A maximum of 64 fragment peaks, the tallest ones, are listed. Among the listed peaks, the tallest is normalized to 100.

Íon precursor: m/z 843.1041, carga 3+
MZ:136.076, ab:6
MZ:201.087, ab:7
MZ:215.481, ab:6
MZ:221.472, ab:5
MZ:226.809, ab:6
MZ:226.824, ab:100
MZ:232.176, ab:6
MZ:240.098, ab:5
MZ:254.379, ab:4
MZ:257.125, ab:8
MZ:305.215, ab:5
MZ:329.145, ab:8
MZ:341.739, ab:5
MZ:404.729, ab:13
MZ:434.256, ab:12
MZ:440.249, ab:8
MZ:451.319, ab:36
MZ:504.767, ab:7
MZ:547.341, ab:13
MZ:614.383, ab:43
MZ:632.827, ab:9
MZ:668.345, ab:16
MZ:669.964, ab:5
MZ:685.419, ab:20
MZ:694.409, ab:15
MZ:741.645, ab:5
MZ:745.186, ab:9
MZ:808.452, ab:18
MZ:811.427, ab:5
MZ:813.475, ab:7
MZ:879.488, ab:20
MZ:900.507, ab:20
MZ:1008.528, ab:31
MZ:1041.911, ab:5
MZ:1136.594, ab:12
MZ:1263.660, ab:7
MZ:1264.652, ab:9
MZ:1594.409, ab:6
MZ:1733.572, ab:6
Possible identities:
1. (tmtpro)-ELFNAEQQAEYSQAYK(tmtpro): almost certain, 99%
PTMs: a TMTpro tag on the N-terminus and a TMTpro tag on K16
Chemical formula: C101[13C]14H173N23[15N]4O36
Calculated monoisotopic mass: 2526.2888 Da
Mass error: +0.7 ppm
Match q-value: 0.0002
Organism: Bdellovibrio bacteriovorus
Order taken from the database: A9-Y11
Interpreted peaks:
614.383 y_2
451.319 y_1
1008.528 b_6
879.488 b_5
900.507 y_5
685.419 y_3
808.452 b_4
694.409 b_3
547.341 b_2
1136.594 b_7
434.256 b_1
1264.652 b_8
329.145 int(AEQ)
257.125 int(QQ)
201.087 int(AE)
813.475 y_4
1263.660 y_8
136.076 immonium Y
305.215 intact tag

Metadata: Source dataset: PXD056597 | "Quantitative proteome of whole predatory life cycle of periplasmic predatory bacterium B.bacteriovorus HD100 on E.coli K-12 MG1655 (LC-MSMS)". Sample species: Bdellovibrio bacteriovorus HD100. Sample conditions: strain: HD100 and K-12 MG1655; material: cell pellet; genotype: wild type; medium: Ca/HEPES buffer. The digest was prepared with trypsin. Data were collected on Orbitrap Fusion Lumos.